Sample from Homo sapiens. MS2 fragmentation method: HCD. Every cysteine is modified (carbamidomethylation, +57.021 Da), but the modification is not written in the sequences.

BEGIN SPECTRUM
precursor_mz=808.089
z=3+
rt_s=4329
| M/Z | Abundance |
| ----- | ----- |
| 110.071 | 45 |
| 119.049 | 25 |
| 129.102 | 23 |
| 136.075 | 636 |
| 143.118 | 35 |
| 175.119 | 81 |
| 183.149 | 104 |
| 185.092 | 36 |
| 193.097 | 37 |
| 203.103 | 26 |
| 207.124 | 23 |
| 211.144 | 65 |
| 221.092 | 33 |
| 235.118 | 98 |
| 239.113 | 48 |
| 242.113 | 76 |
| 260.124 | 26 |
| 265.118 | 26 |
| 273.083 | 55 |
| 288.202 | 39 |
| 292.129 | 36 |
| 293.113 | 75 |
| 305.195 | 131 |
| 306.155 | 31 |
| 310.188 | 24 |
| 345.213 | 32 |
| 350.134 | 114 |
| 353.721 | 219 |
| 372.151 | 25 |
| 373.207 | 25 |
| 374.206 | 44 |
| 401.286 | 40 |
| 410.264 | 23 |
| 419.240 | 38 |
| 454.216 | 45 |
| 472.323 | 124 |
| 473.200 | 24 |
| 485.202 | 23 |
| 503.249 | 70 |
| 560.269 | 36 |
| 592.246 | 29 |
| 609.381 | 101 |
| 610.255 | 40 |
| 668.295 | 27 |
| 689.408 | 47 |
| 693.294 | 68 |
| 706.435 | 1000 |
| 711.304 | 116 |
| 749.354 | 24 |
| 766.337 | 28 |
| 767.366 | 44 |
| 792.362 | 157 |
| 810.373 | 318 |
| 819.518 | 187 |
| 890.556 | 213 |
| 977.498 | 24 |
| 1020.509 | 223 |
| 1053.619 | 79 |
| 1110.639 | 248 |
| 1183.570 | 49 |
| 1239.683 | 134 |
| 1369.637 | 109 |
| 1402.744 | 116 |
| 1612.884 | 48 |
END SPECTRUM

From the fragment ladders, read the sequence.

Precursor (3+) at m/z 808.089: neutral mass 2421.245 Da.

y series, reading in from the C-terminus, initial value water plus a proton (19.018):
y1 175.119: +156.101 = R
y2 288.202: +113.083 = L/I
y3 401.286: +113.084 = L/I
y4 472.323: +71.037 = A
y5 609.381: +137.058 = H
y6 706.435: +97.054 = P
y7 819.518: +113.083 = L/I
y8 890.556: +71.038 = A
y9 1053.619: +163.063 = Y
y10 1110.639: +57.020 = G
y11 1239.683: +129.044 = E
y12 1402.744: +163.061 = Y
y14 1612.884: +210.140 = possibly L/I + P
Beyond the last y ion, up to the whole peptide (MH+): 809.37 = a gap of unknown composition

b ions, from the N-terminus, starting at a proton (1.007):
b ion 273.083: +272.076 = a gap of unknown composition
b ion 372.151: +99.068 = V
b ion 473.200: +101.049 = T
b ion 610.255: +137.055 = H
b ion 711.304: +101.049 = T
b ion 810.373: +99.069 = V
b ion 1020.509: +210.136 = possibly L/I + P
b ion 1183.570: +163.061 = Y
b ion 1369.637: +186.067 = possibly W, or A + D, or E + G

These singly charged ions give only part of the sequence: [272.076 Da]VTHTV[210.136 Da]YEGYALPHALLR. Leu and Ile weigh the same, so both are written L.

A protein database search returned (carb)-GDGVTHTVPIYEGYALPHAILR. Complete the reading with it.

272.076 = (carb)-GDG (calculated 272.076)
210.136 = PI (calculated 210.137)
Calculated mass 2421.244 Da; observed 2421.245 Da.

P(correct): 0.99
Labelled peaks:
mz,ion
110.071,H immonium
136.075,Y immonium
175.119,y1
183.149,internal PI-CO
193.097,internal GY-CO
207.124,internal PH-CO
211.144,internal PI
221.092,internal GY
235.118,internal PH
239.113,internal TH
265.118,internal YE-CO
273.083,b3
288.202,y2
292.129,internal GYA
293.113,internal YE
305.195,y5++
306.155,internal PHA
350.134,internal YEG
353.721,y6++
372.151,b4
374.206,internal PIY
401.286,y3
410.264,y7++
419.240,internal ALPH
454.216,b9++
472.323,y4
473.200,b5
503.249,internal PIYE
560.269,internal PIYEG
592.246,b6-H2O
609.381,y5
610.255,b6
689.408,y6-NH3
693.294,b7-H2O
706.435,y6
711.304,b7
792.362,b8-H2O
810.373,b8
819.518,y7
890.556,y8
1020.509,b10
1053.619,y9
1110.639,y10
1183.570,b11
1239.683,y11
1369.637,b13
1402.744,y12
1612.884,y14